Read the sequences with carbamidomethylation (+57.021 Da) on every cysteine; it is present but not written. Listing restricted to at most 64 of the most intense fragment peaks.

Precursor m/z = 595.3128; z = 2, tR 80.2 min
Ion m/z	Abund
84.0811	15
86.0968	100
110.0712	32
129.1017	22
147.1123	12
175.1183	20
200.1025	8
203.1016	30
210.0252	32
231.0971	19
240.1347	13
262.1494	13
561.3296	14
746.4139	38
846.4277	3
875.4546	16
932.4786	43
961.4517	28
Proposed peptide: GSLGEGQSLVSR
Match confidence: very strong
PTMs: none | Formula: C48H84N16O19 | Share of listed intensity explained: 56% | Cleavages seen: 6 of 11 | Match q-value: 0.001 | From protein: Chromosome partition protein Smc (smc, Q88F23) | Protein's organism: Pseudomonas putida | Observed mass: 1188.611 Da | Residues whose order the peaks leave open: G1-L3, G6-Q7, S8-V10
Annotated peaks:
86.0968,imm. L/I
175.1183,y1
240.1347,b3-H2O
262.1494,y2
561.3296,y5
746.4139,y7
875.4546,y8
932.4786,y9

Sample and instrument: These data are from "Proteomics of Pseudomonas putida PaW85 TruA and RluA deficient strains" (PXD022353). The sample originates from Pseudomonas putida KT2440. Recorded for this sample: strain: PaW85 (KT2440 isogenic); material: whole cells; genotype: wild type; medium: M9 glucose + casamino acids; time: mid-log phase. Digest: trypsin. Run on LTQ Orbitrap XL.